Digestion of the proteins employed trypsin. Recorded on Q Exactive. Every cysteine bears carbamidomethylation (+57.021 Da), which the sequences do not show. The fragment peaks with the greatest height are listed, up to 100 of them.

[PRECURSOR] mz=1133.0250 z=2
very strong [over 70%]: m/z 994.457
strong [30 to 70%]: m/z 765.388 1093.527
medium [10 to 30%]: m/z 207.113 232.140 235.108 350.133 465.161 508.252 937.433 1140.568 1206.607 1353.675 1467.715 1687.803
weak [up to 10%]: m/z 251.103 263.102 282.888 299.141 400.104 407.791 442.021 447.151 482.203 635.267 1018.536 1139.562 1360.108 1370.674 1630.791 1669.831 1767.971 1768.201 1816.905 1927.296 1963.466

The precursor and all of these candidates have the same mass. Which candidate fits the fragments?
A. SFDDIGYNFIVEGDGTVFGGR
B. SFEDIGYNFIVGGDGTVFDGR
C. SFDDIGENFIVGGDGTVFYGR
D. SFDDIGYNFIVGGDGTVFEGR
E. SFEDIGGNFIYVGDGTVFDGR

D, SFDDIGYNFIVGGDGTVFEGR. Totals of matched b and y ions: 12 for A, 2 for B, 7 for C, 15 for D and 2 for E.

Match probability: 0.99
Fragment assignments:
mz,ion
994.457,y10+
1093.527,y11+
765.388,y7+
1687.803,y16+
1206.607,y12+
1467.715,y14+
207.113,a2+
1353.675,y13+
235.108,b2+
232.140,y2+
508.252,y4+
465.161,b4+
937.433,y9+
350.133,b3+
1630.791,y15+
635.267,b6+
482.203,internal GYNF
447.151,b4-H2O+
263.102,internal FD